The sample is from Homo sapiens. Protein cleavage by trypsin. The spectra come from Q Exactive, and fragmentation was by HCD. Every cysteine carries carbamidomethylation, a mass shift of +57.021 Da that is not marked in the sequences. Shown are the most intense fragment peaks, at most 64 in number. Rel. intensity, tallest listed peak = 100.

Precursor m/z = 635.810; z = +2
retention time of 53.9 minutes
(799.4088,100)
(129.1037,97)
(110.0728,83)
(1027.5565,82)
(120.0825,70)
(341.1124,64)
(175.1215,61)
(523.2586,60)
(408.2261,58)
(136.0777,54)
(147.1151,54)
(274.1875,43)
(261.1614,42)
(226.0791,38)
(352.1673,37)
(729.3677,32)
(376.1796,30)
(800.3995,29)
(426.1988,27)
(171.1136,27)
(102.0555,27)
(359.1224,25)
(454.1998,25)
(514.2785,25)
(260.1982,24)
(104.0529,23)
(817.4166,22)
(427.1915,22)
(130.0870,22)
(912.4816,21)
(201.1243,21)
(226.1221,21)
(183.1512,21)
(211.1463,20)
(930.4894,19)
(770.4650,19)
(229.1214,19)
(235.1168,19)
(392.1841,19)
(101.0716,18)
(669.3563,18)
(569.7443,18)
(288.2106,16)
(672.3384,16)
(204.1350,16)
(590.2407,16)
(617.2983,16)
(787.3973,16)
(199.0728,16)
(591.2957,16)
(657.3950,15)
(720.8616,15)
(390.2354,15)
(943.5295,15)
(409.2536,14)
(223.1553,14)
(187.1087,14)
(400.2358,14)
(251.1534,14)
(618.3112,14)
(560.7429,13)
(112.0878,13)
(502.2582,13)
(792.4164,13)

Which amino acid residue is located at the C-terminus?
It is lysine (K).

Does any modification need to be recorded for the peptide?
Nope.

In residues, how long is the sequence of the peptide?
Residues: 11.

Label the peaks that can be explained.
| m/z | ion |
|---|---|
| 799.4088 | y7 |
| 129.1037 | y1-H2O |
| 120.0825 | Imm-F |
| 341.1124 | b3-H2O |
| 523.2586 | y5 |
| 408.2261 | y4 |
| 136.0777 | Imm-Y |
| 147.1151 | y1 |
| 261.1614 | y3 |
| 226.0791 | b2-H2O |
| 102.0555 | a1 |
| 359.1224 | b3 |
| 454.1998 | b4-H2O |
| 130.0870 | y1-NH3 |
| 912.4816 | y8 |
| 392.1841 | internal DLY |
| 204.1350 | y2 |
| 187.1087 | y2-NH3 |

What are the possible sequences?
1) ENDLYIDFGGK: confident, 99%

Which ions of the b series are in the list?
b3.

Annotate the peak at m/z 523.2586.
The signal at m/z 523.2586 is annotated y5: the last 5 residues (DFGGK), charge 1+.

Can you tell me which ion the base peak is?
It is y7 at m/z 799.4088: the last 7 residues (YIDFGGK), charge 1+.

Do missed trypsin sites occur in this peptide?
No site was missed.